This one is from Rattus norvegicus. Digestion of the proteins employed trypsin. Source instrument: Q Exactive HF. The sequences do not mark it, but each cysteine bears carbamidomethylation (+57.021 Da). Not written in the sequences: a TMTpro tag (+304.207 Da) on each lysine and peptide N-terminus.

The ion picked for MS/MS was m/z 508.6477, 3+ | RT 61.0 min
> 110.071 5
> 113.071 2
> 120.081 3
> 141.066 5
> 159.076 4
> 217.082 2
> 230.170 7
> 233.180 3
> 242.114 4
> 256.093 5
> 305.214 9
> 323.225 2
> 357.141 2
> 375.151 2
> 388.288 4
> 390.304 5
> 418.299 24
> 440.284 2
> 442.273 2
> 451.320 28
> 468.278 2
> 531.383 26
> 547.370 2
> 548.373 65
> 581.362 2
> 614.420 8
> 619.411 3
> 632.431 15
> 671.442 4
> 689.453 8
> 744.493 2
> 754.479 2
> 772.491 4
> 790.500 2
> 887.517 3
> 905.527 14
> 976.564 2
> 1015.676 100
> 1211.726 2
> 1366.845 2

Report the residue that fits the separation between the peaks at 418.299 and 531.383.
A residue mass of 113.084, that of leucine or isoleucine (L/I), matches the observed gap of 113.084.

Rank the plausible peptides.
- ILTGTDAPK (high, 99%)

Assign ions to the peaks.
mz,ion
141.066,int. TG-H2O
159.076,int. TG
217.082,int. TD
305.214,intact tag
375.151,int. TGTD
390.304,a1
418.299,b1
451.320,y1
531.383,b2
548.373,y2
614.420,b3-H2O
619.411,y3
632.431,b3
671.442,b4-H2O
689.453,b4
772.491,b5-H2O
790.500,b5
887.517,b6-H2O
905.527,b6
976.564,b7